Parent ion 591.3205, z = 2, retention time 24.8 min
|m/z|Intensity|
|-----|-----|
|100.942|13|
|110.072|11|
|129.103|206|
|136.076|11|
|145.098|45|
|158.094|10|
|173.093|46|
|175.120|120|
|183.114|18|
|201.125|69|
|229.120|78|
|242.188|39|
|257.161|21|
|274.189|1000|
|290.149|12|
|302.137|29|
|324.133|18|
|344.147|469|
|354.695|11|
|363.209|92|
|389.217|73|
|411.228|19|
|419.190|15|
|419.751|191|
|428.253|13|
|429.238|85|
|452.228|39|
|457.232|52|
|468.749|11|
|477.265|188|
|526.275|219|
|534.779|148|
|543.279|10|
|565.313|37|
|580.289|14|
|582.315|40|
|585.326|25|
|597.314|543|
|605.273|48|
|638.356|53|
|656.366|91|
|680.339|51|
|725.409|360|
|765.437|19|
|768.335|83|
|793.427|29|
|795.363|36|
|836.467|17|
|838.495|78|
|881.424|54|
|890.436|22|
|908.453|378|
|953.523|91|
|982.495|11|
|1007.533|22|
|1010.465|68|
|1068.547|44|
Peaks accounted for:
imm(H)	110.072
y(1)-NH3+	158.094
y(1)+	175.120
a(2)+	201.125
b(2)+	229.120
LK internal	242.188
y(2)-NH3+	257.161
y(2)+	274.189
AHD internal	324.133
b(3)+	344.147
y(6)-NH3++	354.695
y(6)++	363.209
y(3)+	389.217
y(7)++	419.751
DLKA internal	428.253
a(4)+	429.238
KAHD internal	452.228
b(4)+	457.232
y(8)-NH3++	468.749
y(8)++	477.265
y(4)+	526.275
y(9)++	534.779
y(5)-NH3+	580.289
prec-H2O++	582.315
b(5)+	585.326
y(5)+	597.314
b(6)-H2O+	638.356
b(6)+	656.366
y(6)+	725.409
b(7)+	793.427
y(7)+	838.495
b(8)-H2O+	890.436
b(8)+	908.453
y(8)+	953.523
y(9)+	1068.547
Suggested sequence: LDDLKAHDVR
Assignment confidence: 0.99
Formula: C50H84N16O17 | Monoisotopic mass: 1180.6200 Da | Explained intensity: 84% | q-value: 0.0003 | Protein match: CBS domain-containing protein (C3Y92_01935, A0A4P6HHV2) | Residues: 160-169

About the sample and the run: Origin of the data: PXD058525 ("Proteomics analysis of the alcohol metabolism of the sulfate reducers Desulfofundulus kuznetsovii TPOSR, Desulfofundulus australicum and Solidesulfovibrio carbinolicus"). Recorded for this sample: material: cells; genotype: wild type; treatment: electron donor: ethanol; dose: 20 mM; medium: sulfate basal medium with cobalt and vitamin B12; time: mid-exponential phase. The sample was digested using trypsin. Fragment spectra were generated by HCD and measured on Orbitrap Exploris 480.